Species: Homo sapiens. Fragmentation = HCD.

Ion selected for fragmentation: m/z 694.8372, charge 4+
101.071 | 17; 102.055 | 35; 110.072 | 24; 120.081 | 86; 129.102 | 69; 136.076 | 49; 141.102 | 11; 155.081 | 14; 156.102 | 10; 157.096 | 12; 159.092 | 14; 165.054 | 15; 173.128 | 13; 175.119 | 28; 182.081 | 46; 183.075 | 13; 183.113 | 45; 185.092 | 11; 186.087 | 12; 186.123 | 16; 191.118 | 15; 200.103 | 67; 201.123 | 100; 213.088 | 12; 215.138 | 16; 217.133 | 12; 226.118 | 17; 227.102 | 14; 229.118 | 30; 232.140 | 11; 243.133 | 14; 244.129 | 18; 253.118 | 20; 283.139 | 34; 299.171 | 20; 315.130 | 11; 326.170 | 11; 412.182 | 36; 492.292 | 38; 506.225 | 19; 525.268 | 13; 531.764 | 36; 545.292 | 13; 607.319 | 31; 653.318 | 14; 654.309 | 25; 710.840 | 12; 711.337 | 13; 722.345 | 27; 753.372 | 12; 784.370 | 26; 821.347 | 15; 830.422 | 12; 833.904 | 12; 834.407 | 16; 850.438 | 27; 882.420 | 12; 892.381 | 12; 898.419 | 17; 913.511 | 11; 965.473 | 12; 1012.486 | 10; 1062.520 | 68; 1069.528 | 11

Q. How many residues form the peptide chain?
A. Residue count: 24.

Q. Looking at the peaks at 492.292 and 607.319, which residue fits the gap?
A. The gap equals 115.027 and corresponds to aspartate (D), which has a residue mass of 115.027.

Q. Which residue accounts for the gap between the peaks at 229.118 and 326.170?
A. For a gap of 97.052, the match is proline (P), with residue mass 97.053.

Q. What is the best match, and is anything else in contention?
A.
* EVPGQEIEVEVFDKDPDKDDFLGR: 99%

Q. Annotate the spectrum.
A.
m/z 101.07: immonium Q
m/z 102.06: a1
m/z 120.08: immonium F
m/z 155.08: int(PG)
m/z 175.12: y1
m/z 185.09: int(DP-CO)
m/z 186.09: int(GQ)
m/z 201.12: a2
m/z 213.09: int(DP)
m/z 215.14: int(EI-CO)
m/z 229.12: b2
m/z 232.14: y2
m/z 243.13: int(EI)
m/z 244.13: int(DK)
m/z 283.14: int(PGQ)
m/z 315.13: int(GQE)
m/z 326.17: b3
m/z 412.18: int(PGQE)
m/z 492.29: y4
m/z 506.23: int(FDKD)
m/z 525.27: int(PGQEI)
m/z 531.76: y9++
m/z 607.32: y5
m/z 653.32: y11++
m/z 654.31: int(PGQEIE)
m/z 710.84: y12++
m/z 711.34: y12++ iso1
m/z 722.35: y6
m/z 753.37: b7
m/z 784.37: y13++
m/z 833.90: y14++
m/z 834.41: y14++ iso1
m/z 850.44: y7
m/z 882.42: b8
m/z 898.42: y15++
m/z 965.47: y8
m/z 1012.49: y17++
m/z 1062.52: y9